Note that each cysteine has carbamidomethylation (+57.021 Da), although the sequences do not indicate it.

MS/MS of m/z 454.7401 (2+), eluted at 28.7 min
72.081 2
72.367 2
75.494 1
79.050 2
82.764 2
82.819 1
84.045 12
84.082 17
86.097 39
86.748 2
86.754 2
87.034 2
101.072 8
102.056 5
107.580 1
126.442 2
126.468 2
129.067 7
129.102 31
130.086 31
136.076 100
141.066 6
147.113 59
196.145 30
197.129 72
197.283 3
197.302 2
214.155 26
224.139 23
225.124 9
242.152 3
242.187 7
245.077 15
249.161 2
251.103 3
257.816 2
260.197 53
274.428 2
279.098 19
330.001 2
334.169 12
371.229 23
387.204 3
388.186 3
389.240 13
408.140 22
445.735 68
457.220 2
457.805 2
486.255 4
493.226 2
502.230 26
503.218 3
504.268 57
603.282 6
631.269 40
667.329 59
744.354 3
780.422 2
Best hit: QLYDELK
Conf.: near certain, 99%
Next best: none
Monoisotopic mass: 907.4651 Da; Precursor error: +0.6 ppm; Intensity explained: 84%; Cleavages seen: 6 of 6; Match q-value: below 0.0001; Protein: Farnesyl diphosphate synthase (SMACR_03244, A0A8S9A2J7); Location: 295-301; Species: Sordaria macrospora
Identified fragments: 136.076 -> Imm-Y, 445.735 -> precursor-H2O^2+, 667.329 -> y5, 147.113 -> y1, 504.268 -> y4, 260.197 -> y2, 631.269 -> b5-H2O, 86.097 -> Imm-L/I, 129.102 -> y1-H2O, 130.086 -> y1-NH3, 214.155 -> a2, 502.230 -> b4-H2O, 371.229 -> y3-H2O, 224.139 -> b2-H2O, 408.140 -> int YDE, 279.098 -> int YD, 84.082 -> Imm-K-NH3, 245.077 -> int DE, 389.240 -> y3, 84.045 -> Imm-E-H2O, 334.169 -> y5^2+, 225.124 -> b2-NH3, 101.072 -> a1, 242.187 -> y2-H2O, 102.056 -> Imm-E, 486.255 -> y4-H2O, 387.204 -> b3-H2O, 744.354 -> b6-H2O, 242.152 -> b2, 503.218 -> b4-NH3, 251.103 -> int YD-CO, 388.186 -> b3-NH3, 780.422 -> y6

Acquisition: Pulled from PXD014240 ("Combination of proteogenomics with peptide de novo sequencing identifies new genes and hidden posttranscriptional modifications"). organism=Sordaria macrospora. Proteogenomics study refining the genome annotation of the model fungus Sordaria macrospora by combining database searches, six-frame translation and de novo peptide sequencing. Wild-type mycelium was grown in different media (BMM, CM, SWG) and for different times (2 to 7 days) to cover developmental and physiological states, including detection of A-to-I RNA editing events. Sample details: strain: R19027 (wild type); genotype: wild type; genome: PRJNA391581; material: mycelium; time: 7 days; medium: BMM liquid medium; method: trypsin digestion, pH 8. The protein sample was treated with trypsin for digestion.